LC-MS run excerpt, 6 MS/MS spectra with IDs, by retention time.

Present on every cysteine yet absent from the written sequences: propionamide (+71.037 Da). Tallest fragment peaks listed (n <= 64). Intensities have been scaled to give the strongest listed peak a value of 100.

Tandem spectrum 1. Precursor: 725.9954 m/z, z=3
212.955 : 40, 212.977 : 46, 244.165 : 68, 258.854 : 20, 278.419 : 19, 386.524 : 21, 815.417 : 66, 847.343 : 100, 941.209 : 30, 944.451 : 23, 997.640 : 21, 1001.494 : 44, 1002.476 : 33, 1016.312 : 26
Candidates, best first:
1. KDDNESSAPTEGEGGSELQPK via the M+1 peak (highly likely, 90%)
Interpreted peaks:
212.955 : 40 ?, 212.977 : 46 ?, 244.165 : 68 y2, 258.854 : 20 ?, 278.419 : 19 ?, 386.524 : 21 ?, 815.417 : 66 y8, 847.343 : 100 b8, 941.209 : 30 ?, 944.451 : 23 y9, 997.640 : 21 ?, 1001.494 : 44 y10, 1002.476 : 33 ?, 1016.312 : 26 ?

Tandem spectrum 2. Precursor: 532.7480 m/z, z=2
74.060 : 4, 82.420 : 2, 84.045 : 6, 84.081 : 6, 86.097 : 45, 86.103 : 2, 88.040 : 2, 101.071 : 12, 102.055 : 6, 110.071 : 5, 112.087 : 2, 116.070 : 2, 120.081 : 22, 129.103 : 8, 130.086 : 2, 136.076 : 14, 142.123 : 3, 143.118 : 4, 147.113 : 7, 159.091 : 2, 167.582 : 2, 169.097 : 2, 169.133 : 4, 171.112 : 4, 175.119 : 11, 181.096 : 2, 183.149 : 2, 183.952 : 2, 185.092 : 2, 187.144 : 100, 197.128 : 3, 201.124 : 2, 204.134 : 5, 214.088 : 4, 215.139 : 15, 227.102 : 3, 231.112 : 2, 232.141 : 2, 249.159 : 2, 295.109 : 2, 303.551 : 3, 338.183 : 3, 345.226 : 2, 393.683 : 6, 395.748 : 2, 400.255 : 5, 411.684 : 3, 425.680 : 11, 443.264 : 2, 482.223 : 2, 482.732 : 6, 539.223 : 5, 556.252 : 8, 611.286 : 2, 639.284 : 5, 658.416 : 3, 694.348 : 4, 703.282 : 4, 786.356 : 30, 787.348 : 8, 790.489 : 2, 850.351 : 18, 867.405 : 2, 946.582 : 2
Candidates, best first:
1. TIFM[Oxidation]W[Dioxidation]YR (highly likely, 90%)
Interpreted peaks:
74.060 : 4 a1, 82.420 : 2 ?, 84.045 : 6 ?, 84.081 : 6 ?, 86.097 : 45 imm(L/I), 86.103 : 2 ?, 88.040 : 2 ?, 101.071 : 12 ?, 102.055 : 6 ?, 110.071 : 5 ?, 112.087 : 2 imm(R-NH3), 116.070 : 2 ?, 120.081 : 22 imm(F), 129.103 : 8 ?, 130.086 : 2 ?, 136.076 : 14 imm(Y), 142.123 : 3 ?, 143.118 : 4 ?, 147.113 : 7 ?, 159.091 : 2 imm(W), 167.582 : 2 ?, 169.097 : 2 ?, 169.133 : 4 ?, 171.112 : 4 ?, 175.119 : 11 y1, 181.096 : 2 ?, 183.149 : 2 ?, 183.952 : 2 ?, 185.092 : 2 ?, 187.144 : 100 a2, 197.128 : 3 b2-H2O, 201.124 : 2 ?, 204.134 : 5 ?, 214.088 : 4 ?, 215.139 : 15 b2, 227.102 : 3 ?, 231.112 : 2 ?, 232.141 : 2 ?, 249.159 : 2 ?, 295.109 : 2 FM[Oxidation] internal, 303.551 : 3 ?, 338.183 : 3 y2, 345.226 : 2 ?, 393.683 : 6 y5-CH4SO^2, 395.748 : 2 ?, 400.255 : 5 ?, 411.684 : 3 ?, 425.680 : 11 y5^2, 443.264 : 2 ?, 482.223 : 2 y6^2, 482.732 : 6 ?, 539.223 : 5 y3-NH3, 556.252 : 8 y3, 611.286 : 2 ?, 639.284 : 5 y4-CH4SO, 658.416 : 3 ?, 694.348 : 4 ?, 703.282 : 4 y4, 786.356 : 30 y5-CH4SO, 787.348 : 8 ?, 790.489 : 2 ?, 850.351 : 18 y5, 867.405 : 2 ?, 946.582 : 2 ?

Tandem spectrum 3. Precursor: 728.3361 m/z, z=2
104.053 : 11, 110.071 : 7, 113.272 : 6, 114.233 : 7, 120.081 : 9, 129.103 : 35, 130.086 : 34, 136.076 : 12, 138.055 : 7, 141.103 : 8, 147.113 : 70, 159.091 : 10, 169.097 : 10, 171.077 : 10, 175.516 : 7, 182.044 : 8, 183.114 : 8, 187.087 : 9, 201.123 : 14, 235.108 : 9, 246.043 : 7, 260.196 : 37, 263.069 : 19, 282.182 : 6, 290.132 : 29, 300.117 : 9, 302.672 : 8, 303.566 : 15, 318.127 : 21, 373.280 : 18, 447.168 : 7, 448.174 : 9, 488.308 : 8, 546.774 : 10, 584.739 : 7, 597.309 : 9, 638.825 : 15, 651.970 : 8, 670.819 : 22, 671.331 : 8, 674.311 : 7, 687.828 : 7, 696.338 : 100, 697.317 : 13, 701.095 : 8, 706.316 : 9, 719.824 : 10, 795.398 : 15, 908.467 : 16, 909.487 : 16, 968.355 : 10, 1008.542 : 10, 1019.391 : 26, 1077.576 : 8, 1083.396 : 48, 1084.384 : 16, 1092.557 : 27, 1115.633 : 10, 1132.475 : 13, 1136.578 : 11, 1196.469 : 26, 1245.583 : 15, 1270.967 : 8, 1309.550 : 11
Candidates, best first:
1. DM[Oxidation]TPEQLDDILK with a sodium ion in place of a proton (+21.982 Da) (unlocalised) (highly likely, 90%)
Interpreted peaks:
104.053 : 11 imm(M), 110.071 : 7 ?, 113.272 : 6 ?, 114.233 : 7 ?, 120.081 : 9 ?, 129.103 : 35 y1-H2O, 130.086 : 34 y1-NH3, 136.076 : 12 ?, 138.055 : 7 ?, 141.103 : 8 ?, 147.113 : 70 y1, 159.091 : 10 ?, 169.097 : 10 ?, 171.077 : 10 ?, 175.516 : 7 ?, 182.044 : 8 ?, 183.114 : 8 ?, 187.087 : 9 ?, 201.123 : 14 ?, 235.108 : 9 ?, 246.043 : 7 ?, 260.196 : 37 y2, 263.069 : 19 b2, 282.182 : 6 ?, 290.132 : 29 ?, 300.117 : 9 b3-CH4SO, 302.672 : 8 ?, 303.566 : 15 ?, 318.127 : 21 ?, 373.280 : 18 y3, 447.168 : 7 ?, 448.174 : 9 ?, 488.308 : 8 y4, 546.774 : 10 y9^2, 584.739 : 7 ?, 597.309 : 9 y10^2, 638.825 : 15 y11-CH4SO^2, 651.970 : 8 ?, 670.819 : 22 y11^2, 671.331 : 8 ?, 674.311 : 7 ?, 687.828 : 7 ?, 696.338 : 100 precursor-CH4SO^2, 697.317 : 13 ?, 701.095 : 8 ?, 706.316 : 9 ?, 719.824 : 10 precursor-NH3^2, 795.398 : 15 ?, 908.467 : 16 ?, 909.487 : 16 ?, 968.355 : 10 b8, 1008.542 : 10 ?, 1019.391 : 26 b9-CH4SO, 1077.576 : 8 ?, 1083.396 : 48 b9, 1084.384 : 16 ?, 1092.557 : 27 y9, 1115.633 : 10 ?, 1132.475 : 13 b10-CH4SO, 1136.578 : 11 ?, 1196.469 : 26 b10, 1245.583 : 15 ?, 1270.967 : 8 ?, 1309.550 : 11 b11

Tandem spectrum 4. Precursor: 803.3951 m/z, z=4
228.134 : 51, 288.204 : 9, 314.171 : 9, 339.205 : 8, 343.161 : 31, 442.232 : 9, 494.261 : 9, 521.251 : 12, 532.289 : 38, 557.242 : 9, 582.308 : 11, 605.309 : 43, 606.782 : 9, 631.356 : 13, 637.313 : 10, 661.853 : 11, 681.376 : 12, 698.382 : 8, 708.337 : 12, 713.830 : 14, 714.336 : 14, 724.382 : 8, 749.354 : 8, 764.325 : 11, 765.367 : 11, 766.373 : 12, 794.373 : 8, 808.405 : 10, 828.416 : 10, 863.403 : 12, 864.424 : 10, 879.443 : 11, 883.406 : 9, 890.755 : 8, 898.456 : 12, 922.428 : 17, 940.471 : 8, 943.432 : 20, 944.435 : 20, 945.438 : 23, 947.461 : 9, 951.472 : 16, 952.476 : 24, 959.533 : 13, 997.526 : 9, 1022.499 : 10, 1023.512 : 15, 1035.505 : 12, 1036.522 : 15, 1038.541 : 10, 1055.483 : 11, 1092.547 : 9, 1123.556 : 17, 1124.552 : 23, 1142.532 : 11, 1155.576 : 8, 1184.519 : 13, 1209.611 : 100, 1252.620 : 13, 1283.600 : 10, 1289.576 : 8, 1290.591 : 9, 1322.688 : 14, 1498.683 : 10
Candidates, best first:
1. NLDVVFMAHPSQENAAYLPDVAEHDVTVK via the M+1 peak (highly likely, 85%)
Interpreted peaks:
228.134 : 51 b2, 288.204 : 9 ?, 314.171 : 9 DVV internal, 339.205 : 8 ?, 343.161 : 31 b3, 442.232 : 9 b4, 494.261 : 9 ?, 521.251 : 12 ?, 532.289 : 38 ?, 557.242 : 9 ?, 582.308 : 11 ?, 605.309 : 43 y11^2, 606.782 : 9 ?, 631.356 : 13 ?, 637.313 : 10 ?, 661.853 : 11 y12^2, 681.376 : 12 ?, 698.382 : 8 y6, 708.337 : 12 ?, 713.830 : 14 ?, 714.336 : 14 ?, 724.382 : 8 ?, 749.354 : 8 ?, 764.325 : 11 ?, 765.367 : 11 ?, 766.373 : 12 ?, 794.373 : 8 ?, 808.405 : 10 ?, 828.416 : 10 ?, 863.403 : 12 ?, 864.424 : 10 ?, 879.443 : 11 ?, 883.406 : 9 ?, 890.755 : 8 ?, 898.456 : 12 y8, 922.428 : 17 ?, 940.471 : 8 ?, 943.432 : 20 ?, 944.435 : 20 b17^2, 945.438 : 23 ?, 947.461 : 9 ?, 951.472 : 16 ?, 952.476 : 24 ?, 959.533 : 13 ?, 997.526 : 9 y9, 1022.499 : 10 ?, 1023.512 : 15 ?, 1035.505 : 12 ?, 1036.522 : 15 ?, 1038.541 : 10 ?, 1055.483 : 11 ?, 1092.547 : 9 ?, 1123.556 : 17 ?, 1124.552 : 23 b10, 1142.532 : 11 ?, 1155.576 : 8 ?, 1184.519 : 13 ?, 1209.611 : 100 y11, 1252.620 : 13 ?, 1283.600 : 10 ?, 1289.576 : 8 ?, 1290.591 : 9 ?, 1322.688 : 14 y12, 1498.683 : 10 ?

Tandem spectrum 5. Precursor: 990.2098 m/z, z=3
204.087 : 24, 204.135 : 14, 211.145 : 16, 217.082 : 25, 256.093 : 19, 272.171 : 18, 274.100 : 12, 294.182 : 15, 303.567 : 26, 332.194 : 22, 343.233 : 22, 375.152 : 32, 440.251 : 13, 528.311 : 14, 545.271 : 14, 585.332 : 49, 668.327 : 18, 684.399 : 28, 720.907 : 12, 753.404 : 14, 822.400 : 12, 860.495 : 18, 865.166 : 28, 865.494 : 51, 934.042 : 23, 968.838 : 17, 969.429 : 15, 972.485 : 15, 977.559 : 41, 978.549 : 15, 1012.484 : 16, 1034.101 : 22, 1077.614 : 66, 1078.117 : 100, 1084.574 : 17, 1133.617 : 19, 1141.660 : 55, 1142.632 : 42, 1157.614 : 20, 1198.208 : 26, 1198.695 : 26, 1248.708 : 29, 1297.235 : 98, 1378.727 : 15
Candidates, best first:
1. ASDTPTLQSLSFTVRPGELLAVVGPVGAGK via the M+1 peak (almost certain, 99%)
Interpreted peaks:
204.087 : 24 ?, 204.135 : 14 y2, 211.145 : 16 ?, 217.082 : 25 DT internal, 256.093 : 19 b3-H2O, 272.171 : 18 ?, 274.100 : 12 b3, 294.182 : 15 ?, 303.567 : 26 ?, 332.194 : 22 y4, 343.233 : 22 ?, 375.152 : 32 b4, 440.251 : 13 PTLQ internal, 528.311 : 14 y6, 545.271 : 14 ?, 585.332 : 49 y7, 668.327 : 18 b7-H2O, 684.399 : 28 y8, 720.907 : 12 ?, 753.404 : 14 ?, 822.400 : 12 ?, 860.495 : 18 y18^2, 865.166 : 28 ?, 865.494 : 51 ?, 934.042 : 23 y19^2, 968.838 : 17 ?, 969.429 : 15 ?, 972.485 : 15 ?, 977.559 : 41 y20^2, 978.549 : 15 ?, 1012.484 : 16 ?, 1034.101 : 22 y21^2, 1077.614 : 66 y22^2, 1078.117 : 100 y22^2+i, 1084.574 : 17 b21-NH3^2, 1133.617 : 19 b22-H2O^2, 1141.660 : 55 y23^2, 1142.632 : 42 b22^2, 1157.614 : 20 ?, 1198.208 : 26 y24^2, 1198.695 : 26 ?, 1248.708 : 29 y25^2, 1297.235 : 98 y26^2, 1378.727 : 15 ?

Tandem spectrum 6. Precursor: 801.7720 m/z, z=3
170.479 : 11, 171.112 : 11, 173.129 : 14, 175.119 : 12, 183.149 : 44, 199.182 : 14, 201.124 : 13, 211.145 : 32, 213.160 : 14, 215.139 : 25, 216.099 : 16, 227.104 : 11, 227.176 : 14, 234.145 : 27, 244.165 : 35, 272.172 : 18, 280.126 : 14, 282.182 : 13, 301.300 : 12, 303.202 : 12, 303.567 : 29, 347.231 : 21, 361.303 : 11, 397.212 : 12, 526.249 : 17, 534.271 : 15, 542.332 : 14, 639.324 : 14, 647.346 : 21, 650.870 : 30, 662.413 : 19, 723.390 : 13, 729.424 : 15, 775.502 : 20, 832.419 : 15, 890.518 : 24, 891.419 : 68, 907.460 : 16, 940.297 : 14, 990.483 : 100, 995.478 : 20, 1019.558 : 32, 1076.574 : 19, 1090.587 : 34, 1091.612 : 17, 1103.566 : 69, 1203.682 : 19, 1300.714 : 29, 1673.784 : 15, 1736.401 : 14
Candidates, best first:
1. [Formyl]-VPTAHLEDVLPLAEDITTILSK (highly likely, 85%)
Interpreted peaks:
170.479 : 11 ?, 171.112 : 11 ?, 173.129 : 14 LS-CO internal, 175.119 : 12 ?, 183.149 : 44 LP-CO internal, 199.182 : 14 IL-CO internal, 201.124 : 13 LS internal, 211.145 : 32 LP internal, 213.160 : 14 VL internal, 215.139 : 25 IT internal, 216.099 : 16 ?, 227.104 : 11 ?, 227.176 : 14 IL internal, 234.145 : 27 y2, 244.165 : 35 ?, 272.172 : 18 ?, 280.126 : 14 ?, 282.182 : 13 PLA internal, 301.300 : 12 ?, 303.202 : 12 ?, 303.567 : 29 ?, 347.231 : 21 y3, 361.303 : 11 ?, 397.212 : 12 b4, 526.249 : 17 PLAED internal, 534.271 : 15 b5, 542.332 : 14 ?, 639.324 : 14 ?, 647.346 : 21 b6, 650.870 : 30 y12^2, 662.413 : 19 y6, 723.390 : 13 ?, 729.424 : 15 ?, 775.502 : 20 y7, 832.419 : 15 ?, 890.518 : 24 y8, 891.419 : 68 b8, 907.460 : 16 ?, 940.297 : 14 ?, 990.483 : 100 b9, 995.478 : 20 ?, 1019.558 : 32 y9, 1076.574 : 19 b20-H2O^2, 1090.587 : 34 y10, 1091.612 : 17 ?, 1103.566 : 69 b10, 1203.682 : 19 y11, 1300.714 : 29 y12, 1673.784 : 15 ?, 1736.401 : 14 ?

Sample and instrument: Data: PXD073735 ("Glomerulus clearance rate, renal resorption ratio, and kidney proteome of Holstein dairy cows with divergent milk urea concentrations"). The sample analysed here came from Bos taurus. The sample: strain: German Holstein; material: kidney cortex and medulla; medium: total mixed ration, 15% crude protein. The peptides come from proteins digested with trypsin. Instrument = Q Exactive HF.